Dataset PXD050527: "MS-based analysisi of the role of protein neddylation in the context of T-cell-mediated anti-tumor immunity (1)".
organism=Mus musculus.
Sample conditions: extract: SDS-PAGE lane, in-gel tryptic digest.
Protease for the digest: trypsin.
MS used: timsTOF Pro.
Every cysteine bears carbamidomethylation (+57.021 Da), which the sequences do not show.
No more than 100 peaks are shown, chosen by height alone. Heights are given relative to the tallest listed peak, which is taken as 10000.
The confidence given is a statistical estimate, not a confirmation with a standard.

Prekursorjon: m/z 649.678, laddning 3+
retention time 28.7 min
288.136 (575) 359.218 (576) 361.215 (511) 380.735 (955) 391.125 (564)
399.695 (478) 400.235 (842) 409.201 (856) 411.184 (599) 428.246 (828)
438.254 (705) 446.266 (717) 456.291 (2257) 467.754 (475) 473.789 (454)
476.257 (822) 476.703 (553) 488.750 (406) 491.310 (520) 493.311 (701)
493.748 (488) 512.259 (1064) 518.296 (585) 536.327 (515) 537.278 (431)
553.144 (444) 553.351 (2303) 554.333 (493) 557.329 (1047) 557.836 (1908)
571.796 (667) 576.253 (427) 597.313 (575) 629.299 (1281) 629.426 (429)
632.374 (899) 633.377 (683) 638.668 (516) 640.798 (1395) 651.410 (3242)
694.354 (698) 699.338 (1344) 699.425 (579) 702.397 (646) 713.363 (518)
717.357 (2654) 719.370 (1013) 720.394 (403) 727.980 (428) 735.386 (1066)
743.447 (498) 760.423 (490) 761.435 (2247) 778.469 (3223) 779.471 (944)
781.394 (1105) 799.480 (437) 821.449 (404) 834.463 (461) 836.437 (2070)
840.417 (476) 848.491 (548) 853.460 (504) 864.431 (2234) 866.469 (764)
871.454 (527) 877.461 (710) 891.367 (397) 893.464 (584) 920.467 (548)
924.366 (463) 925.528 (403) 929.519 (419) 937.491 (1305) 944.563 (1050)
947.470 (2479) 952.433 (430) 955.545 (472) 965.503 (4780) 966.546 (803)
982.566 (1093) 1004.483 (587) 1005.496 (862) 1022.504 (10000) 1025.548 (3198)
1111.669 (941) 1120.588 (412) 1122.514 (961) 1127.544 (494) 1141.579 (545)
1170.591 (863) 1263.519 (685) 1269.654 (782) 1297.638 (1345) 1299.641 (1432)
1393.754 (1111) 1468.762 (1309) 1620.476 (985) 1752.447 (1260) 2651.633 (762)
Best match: RPTTSSSFTGFQPPPLAR
Match probability: 90%
Elemental formula: C87H135N25O26 | Theoretical neutral mass: 1946.0010 Da
Explained peaks:
ion	m/z
b4-H2O	438.25
y4	456.29
y5-NH3	536.33
y5	553.35
b12-NH3++	640.80
y13-NH3++	694.35
b7-H2O	699.34
b7	717.36
y7-NH3	761.44
y7	778.47
y7 isotope	779.47
a8	836.44
b8	864.43
y8	925.53
b9-H2O	947.47
y9	982.57
b10-H2O	1004.48
b10	1022.50
b12	1297.64